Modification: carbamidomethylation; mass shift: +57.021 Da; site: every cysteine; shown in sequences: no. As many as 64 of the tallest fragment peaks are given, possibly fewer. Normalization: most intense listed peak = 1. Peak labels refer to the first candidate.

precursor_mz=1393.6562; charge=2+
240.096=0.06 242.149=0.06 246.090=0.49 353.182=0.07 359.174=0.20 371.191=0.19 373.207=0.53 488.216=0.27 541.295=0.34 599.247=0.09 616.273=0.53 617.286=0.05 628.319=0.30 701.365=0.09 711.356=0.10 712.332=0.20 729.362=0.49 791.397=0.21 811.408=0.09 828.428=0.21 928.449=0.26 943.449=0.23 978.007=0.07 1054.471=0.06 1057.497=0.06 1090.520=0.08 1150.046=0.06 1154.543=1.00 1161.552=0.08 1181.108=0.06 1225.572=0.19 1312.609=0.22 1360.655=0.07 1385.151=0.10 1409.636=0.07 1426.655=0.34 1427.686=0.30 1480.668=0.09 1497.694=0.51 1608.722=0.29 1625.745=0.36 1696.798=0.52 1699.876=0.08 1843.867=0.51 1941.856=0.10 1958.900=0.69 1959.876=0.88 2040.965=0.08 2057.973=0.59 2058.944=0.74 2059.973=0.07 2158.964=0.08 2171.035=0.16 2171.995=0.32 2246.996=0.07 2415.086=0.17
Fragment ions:
y3 +PEK: 373.21
y5 +PA: 541.30
y6 +S: 628.32
y7 +Y: 791.40
y8 +H: 928.45
y9 +E: 1057.50
y10 +P: 1154.54
y11 +A: 1225.57
y12 +S: 1312.61
y13 +N: 1426.66
y14 +A: 1497.69
y15 +Q: 1625.75
y16 +A: 1696.80
y17 +F: 1843.87
y18 +D: 1958.90
y19 +V: 2057.97
y20 +I: 2171.04
y21^2+ +Q: 1150.05
b2 +MN: 246.09
b3 +I: 359.17
b4 +E: 488.22
b5 +Q: 616.27
b6 +I: 729.36
b7 +V: 828.43
b8 +D: 943.45
b9 +F: 1090.52
b10 +A: 1161.55
b12 +QA: 1360.66
b19: 2158.96
y13-17: 1409.64
y14-17: 1480.67
y15-17: 1608.72
y18-17: 1941.86
b5-17: 599.25
b6-18: 711.36
b6-17: 712.33
b7-17: 811.41
a6: 701.37
precursor-17^2+: 1385.15
internal QI: 242.15
internal SPAP: 353.18
internal IEQ: 371.19
Candidates:
  MNIEQIVDFAQANSAPEHYSPAPEK: 99%
Theoretical neutral mass: 2785.3017 Da | Precursor error: -1.4 ppm | Intensity explained: 79% | Bond coverage: 20 of 24 | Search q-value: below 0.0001 | Source protein: (S)-ureidoglycine aminohydrolase cupin domain-containing protein (PA5314, Q9HTP0) | Position in protein: 1-25 | Organism: Pseudomonas aeruginosa | Order not fixed by the main ion series: M1-N2, P21-A22, P23-K25

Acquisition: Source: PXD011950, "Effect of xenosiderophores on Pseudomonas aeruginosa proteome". This one is from Pseudomonas aeruginosa PAO1. The study asks how Pseudomonas aeruginosa changes its proteome when it senses siderophores made by other microbes (xenosiderophores). PAO1 was grown under iron starvation with or without different xenosiderophores, and cell lysates were analysed by shotgun proteomics in biological triplicates. Digestion: trypsin. Note that the instrument was Q Exactive.